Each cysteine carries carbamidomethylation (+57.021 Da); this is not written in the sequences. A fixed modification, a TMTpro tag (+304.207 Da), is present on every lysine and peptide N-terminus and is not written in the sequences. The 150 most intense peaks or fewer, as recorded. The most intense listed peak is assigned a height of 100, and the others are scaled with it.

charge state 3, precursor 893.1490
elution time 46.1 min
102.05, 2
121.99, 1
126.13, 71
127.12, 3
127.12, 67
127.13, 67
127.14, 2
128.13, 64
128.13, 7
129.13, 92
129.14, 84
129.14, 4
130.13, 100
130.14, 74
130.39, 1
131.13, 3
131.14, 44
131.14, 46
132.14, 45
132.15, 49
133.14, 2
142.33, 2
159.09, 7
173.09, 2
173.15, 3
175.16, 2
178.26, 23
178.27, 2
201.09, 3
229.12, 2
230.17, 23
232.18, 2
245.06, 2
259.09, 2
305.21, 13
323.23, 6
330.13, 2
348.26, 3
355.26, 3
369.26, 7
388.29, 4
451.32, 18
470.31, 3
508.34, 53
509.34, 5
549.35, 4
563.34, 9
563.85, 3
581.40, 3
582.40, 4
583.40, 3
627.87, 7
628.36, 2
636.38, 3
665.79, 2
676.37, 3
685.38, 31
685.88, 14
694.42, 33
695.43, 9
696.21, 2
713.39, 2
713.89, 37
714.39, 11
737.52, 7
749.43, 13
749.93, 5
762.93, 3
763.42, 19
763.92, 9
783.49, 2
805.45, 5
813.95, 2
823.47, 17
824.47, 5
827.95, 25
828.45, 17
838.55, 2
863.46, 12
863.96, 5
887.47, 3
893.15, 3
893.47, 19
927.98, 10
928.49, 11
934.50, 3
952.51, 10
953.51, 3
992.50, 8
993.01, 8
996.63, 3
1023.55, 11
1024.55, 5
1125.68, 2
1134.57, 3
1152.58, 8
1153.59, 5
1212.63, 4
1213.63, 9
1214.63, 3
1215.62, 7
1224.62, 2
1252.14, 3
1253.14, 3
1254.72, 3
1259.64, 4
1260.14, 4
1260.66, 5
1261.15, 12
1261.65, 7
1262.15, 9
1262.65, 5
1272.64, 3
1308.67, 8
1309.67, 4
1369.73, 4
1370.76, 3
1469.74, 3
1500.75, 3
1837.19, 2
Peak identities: 451.32 [y1], 508.34 [y2], 694.42 [y3], 823.47 [y4], 952.51 [y5], 1023.55 [y6], 1152.58 [y7], 1308.67 [y9], 737.52 [b1], 369.26 [b1^2], 470.31 [b3^2], 996.63 [b4], 1125.68 [b5], 563.34 [b5^2], 1254.72 [b6], 627.87 [b6^2], 685.38 [b7^2], 713.89 [b8^2], 763.42 [b9^2], 827.95 [b10^2], 863.46 [b11^2], 927.98 [b12^2], 992.50 [b13^2], 805.45 [y4-18], 934.50 [y5-18], 1134.57 [y7-18], 676.37 [b7-18^2], 887.47 [precursor-17^3], 893.15 [precursor^3], 173.09 [int. EA-28], 201.09 [int. EA], 229.12 [int. VE], 259.09 [int. EE], 330.13 [int. EAE], 102.05 [immonium E], 159.09 [immonium W], 305.21 [intact tag], 126.13 [reporter ion], 127.12 [reporter ion], 127.12 [reporter ion], 127.13 [reporter ion], 127.14 [reporter ion], 128.13 [reporter ion], 128.13 [reporter ion], 129.13 [reporter ion], 129.14 [reporter ion], 129.14 [reporter ion], 130.13 [reporter ion], 130.14 [reporter ion], 131.13 [reporter ion], 131.14 [reporter ion], 131.14 [reporter ion], 132.14 [reporter ion], 132.15 [reporter ion], 133.14 [reporter ion], 509.34 [y2 13C], 563.85 [b5^2 13C], 628.36 [b6^2 13C], 685.88 [b7^2 13C], 695.43 [y3 13C], 714.39 [b8^2 13C], 763.92 [b9^2 13C], 824.47 [y4 13C], 828.45 [b10^2 13C], 863.96 [b11^2 13C], 928.49 [b12^2 13C], 953.51 [y5 13C], 993.01 [b13^2 13C], 1024.55 [y6 13C], 1153.59 [y7 13C], 1309.67 [y9 13C]
Possible peptides:
  KTTGEEN[+0.9840]GVEAEEWGK, 99%
Molecular formula: C98[13C]21H188N22[15N]6O40; Matched intensity: 85%; Neutral mass: 2676.425 Da

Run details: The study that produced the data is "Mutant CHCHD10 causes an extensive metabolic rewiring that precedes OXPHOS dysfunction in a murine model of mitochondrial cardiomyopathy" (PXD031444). Sample source (organism): Mus musculus. Sample conditions: material: heart. Digestion: trypsin. The measurements used Orbitrap Fusion Lumos as the mass spectrometer and HCD for fragmentation.